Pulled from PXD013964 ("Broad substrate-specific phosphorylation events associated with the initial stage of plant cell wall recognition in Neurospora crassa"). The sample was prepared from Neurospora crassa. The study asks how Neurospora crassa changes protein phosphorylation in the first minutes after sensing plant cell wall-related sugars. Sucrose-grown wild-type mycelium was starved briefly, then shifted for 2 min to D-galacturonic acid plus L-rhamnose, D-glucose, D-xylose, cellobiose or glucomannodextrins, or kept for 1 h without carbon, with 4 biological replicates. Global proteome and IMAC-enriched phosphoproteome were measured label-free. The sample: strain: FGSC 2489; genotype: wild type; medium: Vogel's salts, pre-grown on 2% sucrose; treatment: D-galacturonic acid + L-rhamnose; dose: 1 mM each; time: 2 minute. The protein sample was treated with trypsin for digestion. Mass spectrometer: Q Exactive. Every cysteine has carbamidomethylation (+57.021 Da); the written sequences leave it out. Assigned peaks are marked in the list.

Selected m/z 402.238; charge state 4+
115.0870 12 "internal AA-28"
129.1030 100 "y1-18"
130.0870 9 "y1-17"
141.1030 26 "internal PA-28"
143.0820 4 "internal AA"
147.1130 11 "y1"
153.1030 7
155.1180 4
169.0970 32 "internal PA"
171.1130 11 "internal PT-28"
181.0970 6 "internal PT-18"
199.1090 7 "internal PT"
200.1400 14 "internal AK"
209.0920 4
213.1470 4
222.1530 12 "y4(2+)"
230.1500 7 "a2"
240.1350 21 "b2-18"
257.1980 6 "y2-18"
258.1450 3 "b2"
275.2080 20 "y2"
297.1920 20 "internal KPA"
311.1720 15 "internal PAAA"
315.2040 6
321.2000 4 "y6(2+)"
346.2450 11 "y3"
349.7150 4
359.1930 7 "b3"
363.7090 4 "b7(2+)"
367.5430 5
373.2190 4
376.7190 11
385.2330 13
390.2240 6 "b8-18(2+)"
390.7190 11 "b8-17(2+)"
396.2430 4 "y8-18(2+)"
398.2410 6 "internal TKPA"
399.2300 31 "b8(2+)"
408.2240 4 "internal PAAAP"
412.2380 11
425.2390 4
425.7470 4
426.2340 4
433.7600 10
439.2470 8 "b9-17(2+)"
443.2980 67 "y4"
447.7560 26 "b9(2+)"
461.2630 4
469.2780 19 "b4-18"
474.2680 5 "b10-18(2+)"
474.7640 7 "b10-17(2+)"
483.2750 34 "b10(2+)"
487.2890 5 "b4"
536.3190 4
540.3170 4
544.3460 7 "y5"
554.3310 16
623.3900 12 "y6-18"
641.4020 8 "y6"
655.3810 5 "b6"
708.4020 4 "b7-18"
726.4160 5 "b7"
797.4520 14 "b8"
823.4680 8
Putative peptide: KETKPAAAPAPTPAKK
Confidence in the match: firm, 99%
Calculated mass: 1604.9250 Da | Explained intensity: 83% | Bonds covered: 13 of 15 | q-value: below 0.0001 | Source protein: dihydrolipoyllysine-residue succinyltransferase (NCU02438, Q7S3Y3) | Position in protein: 153-168 | Measured neutral mass: 1604.923 Da | Order not shown by the fragments: K1-E2, P5-A6